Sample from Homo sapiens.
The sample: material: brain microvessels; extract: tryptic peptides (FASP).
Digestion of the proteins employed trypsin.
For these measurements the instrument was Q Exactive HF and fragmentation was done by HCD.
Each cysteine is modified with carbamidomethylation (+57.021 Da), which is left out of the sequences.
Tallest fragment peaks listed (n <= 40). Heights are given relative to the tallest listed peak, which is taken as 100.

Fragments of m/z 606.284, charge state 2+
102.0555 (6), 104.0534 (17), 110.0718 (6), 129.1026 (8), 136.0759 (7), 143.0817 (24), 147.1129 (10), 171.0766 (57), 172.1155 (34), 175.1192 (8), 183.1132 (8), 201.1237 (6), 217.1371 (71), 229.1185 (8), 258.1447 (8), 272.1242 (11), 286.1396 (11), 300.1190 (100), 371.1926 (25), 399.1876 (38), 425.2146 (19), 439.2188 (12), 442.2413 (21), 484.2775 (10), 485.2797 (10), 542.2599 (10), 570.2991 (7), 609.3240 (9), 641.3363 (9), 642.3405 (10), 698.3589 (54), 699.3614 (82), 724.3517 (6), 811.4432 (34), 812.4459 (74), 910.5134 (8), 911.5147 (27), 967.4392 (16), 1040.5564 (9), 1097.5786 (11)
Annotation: y1 +K (147.11) | y3 +YE (439.22) | y5 +GL (609.32) | y6 +D (724.35) | y8 +DQ (967.44) | y1-H2O (129.10) | y2-H2O (258.14) | a2 (217.14) | imm E (102.06) | imm M (104.05) | imm Y (136.08)
Plausible peptides:
1. MIDQDGLYEK (prob. 0.90)
Elemental formula: C52H82N12O19S; Protein match: Prenylcysteine oxidase 1 (PCYOX1, Q9UHG3); Measured neutral mass: 1210.553 Da; Peptide ends: one end was not made by the enzyme